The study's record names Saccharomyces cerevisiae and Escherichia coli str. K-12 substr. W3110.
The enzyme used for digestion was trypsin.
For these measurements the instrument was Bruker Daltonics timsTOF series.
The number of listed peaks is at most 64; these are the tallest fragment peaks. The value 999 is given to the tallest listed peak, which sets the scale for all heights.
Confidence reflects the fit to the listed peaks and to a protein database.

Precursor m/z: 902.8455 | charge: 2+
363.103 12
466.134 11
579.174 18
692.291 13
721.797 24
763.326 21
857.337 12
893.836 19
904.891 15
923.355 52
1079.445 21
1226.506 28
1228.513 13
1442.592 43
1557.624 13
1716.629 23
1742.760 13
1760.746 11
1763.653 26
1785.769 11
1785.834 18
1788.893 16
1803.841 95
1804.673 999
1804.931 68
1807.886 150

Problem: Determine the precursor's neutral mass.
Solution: 1803.676 Da, i.e. (m/z − 1.00728) × 2.

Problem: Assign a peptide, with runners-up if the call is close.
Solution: SC[Carbamidomethyl]DTDFGVC[Carbamidomethyl]AHC[Carbamidomethyl]YGR
Confidence: 99%

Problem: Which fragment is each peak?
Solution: 579.17 b5; 692.29 y5; 721.80 y12 2+; 763.33 y6; 893.84 parent-H2O 2+; 923.36 y7; 1079.45 y9; 1226.51 y10; 1442.59 y12; 1557.62 y13; 1804.67 parent